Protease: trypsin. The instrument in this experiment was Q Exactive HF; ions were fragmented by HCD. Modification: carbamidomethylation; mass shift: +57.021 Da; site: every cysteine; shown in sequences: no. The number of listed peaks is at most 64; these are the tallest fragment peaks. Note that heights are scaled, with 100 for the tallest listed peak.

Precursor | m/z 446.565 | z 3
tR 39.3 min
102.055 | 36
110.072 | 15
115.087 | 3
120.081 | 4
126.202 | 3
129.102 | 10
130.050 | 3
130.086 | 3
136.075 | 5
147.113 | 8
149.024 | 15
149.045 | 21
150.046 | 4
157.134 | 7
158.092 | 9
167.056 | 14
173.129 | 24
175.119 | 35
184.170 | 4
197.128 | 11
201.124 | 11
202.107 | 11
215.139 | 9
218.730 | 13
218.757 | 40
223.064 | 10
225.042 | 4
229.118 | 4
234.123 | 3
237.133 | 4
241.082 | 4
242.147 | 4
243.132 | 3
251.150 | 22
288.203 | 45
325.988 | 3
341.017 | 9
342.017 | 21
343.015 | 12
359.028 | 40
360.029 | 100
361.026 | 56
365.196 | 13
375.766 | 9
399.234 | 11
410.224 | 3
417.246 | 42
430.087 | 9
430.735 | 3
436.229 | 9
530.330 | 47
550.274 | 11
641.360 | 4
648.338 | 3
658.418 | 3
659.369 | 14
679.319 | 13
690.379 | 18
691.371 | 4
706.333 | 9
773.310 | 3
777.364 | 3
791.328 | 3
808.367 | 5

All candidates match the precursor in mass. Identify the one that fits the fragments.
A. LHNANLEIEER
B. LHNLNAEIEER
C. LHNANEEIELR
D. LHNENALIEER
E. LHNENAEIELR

C (LHNANEEIELR). For the b and y ions, the match counts are 5 for A, 3 for B, 11 for C, 5 for D and 9 for E.

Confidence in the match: firm
What each peak is:
mz,ion
175.119,y(1)+
288.203,y(2)+
417.246,y(3)+
530.330,y(4)+
659.369,y(5)+
251.150,b(2)+
365.196,b(3)+
436.229,b(4)+
550.274,b(5)+
679.319,b(6)+
808.367,b(7)+
158.092,y(1)-NH3+
399.234,y(3)-H2O+
641.360,y(5)-H2O+
791.328,b(7)-NH3+
102.055,immonium E
110.072,immonium H